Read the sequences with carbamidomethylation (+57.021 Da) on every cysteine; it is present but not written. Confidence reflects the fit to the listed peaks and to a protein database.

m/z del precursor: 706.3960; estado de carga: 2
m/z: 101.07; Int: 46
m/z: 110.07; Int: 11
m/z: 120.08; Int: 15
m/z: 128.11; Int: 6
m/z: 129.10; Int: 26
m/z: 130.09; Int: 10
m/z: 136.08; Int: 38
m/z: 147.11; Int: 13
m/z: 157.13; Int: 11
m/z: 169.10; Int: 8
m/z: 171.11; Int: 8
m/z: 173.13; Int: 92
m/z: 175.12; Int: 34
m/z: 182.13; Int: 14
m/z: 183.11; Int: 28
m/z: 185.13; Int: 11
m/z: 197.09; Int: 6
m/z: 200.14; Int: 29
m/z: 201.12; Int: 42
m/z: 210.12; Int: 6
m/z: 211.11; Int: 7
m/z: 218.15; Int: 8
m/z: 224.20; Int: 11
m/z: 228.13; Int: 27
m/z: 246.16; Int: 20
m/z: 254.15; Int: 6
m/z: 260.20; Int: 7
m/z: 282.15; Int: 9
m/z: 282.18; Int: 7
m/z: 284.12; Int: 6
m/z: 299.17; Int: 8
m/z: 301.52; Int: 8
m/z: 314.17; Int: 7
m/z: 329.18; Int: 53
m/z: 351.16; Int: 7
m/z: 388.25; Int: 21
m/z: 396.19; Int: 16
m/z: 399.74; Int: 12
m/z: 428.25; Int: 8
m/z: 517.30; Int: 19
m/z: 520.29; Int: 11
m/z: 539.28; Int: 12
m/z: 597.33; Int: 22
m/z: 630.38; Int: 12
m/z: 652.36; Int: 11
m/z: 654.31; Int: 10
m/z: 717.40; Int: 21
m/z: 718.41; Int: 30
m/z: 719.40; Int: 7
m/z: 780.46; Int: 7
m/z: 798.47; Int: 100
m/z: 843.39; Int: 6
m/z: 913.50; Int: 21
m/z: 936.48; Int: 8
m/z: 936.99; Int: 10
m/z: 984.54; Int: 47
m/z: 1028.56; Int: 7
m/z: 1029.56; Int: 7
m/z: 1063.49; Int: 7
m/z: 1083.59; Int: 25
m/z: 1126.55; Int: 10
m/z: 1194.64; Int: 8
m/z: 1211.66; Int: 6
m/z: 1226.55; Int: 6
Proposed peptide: TVQVADPALEGALK - firm, 99%
Modified residues: none
Theoretical neutral mass: 1410.7718 Da
Explained intensity: 67%
Cleavages seen: 10 of 13
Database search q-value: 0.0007
Neutral mass: 1410.777 Da
Residues the ladder does not order: T1-V2, P7-A8, G11-A12
Peak annotations:
101.07	imm. Q
129.10	y_1-18
130.09	y_1-17
147.11	y_1
157.13	AL-28 internal
169.10	PA internal
171.11	VA internal
173.13	a_2
183.11	b_2-18
185.13	AL internal
200.14	VQ-28 internal
201.12	b_2
228.13	VQ internal
260.20	y_2
282.18	PAL internal
284.12	ADP internal
299.17	QVA internal
314.17	ALE internal
329.18	b_3
388.25	y_4
399.74	y_8^2
428.25	b_4
517.30	y_5
539.28	PALEGA internal
597.33	y_12-18^2
630.38	y_6
780.46	y_8-18
798.47	y_8
913.50	y_9
984.54	y_10
1083.59	y_11
1194.64	y_12-17
1211.66	y_12

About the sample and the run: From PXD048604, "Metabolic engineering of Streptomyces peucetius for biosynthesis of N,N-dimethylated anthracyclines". The sample was taken from Streptomyces peucetius subsp. caesius. The proteins had been digested by trypsin. Note that the data were acquired on Q Exactive HF with HCD fragmentation.